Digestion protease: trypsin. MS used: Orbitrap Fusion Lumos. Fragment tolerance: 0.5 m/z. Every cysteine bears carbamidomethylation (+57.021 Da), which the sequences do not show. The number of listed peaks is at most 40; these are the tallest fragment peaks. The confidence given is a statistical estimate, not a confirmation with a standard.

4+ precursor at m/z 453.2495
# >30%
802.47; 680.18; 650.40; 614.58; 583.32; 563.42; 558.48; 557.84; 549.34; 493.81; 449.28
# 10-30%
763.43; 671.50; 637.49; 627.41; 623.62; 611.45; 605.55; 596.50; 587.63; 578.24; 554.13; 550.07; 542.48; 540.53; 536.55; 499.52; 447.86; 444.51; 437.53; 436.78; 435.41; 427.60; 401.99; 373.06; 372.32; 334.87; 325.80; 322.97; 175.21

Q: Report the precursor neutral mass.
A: Applying (m/z − 1.00728) × 4 yields 1808.969 Da.

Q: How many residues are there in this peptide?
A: 15 residues.

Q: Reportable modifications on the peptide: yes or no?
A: Modifications to report: none.

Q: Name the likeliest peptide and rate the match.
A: GKEHMIQNEVSILRR
Conf.: 0.99

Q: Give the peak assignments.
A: 175.21 = y1, 444.51 = y3, 322.97 = y5^2+, 436.78 = y7^2+, 493.81 = y8^2+, 614.58 = y10^2+, 680.18 = y11^2+, 583.32 = b5, 435.41 = b4-NH3, 557.84 = y9^2+ or y4

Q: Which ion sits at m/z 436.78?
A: Identity of m/z 436.78: y7^2+ - the last 7 residues (EVSILRR), charge 2+.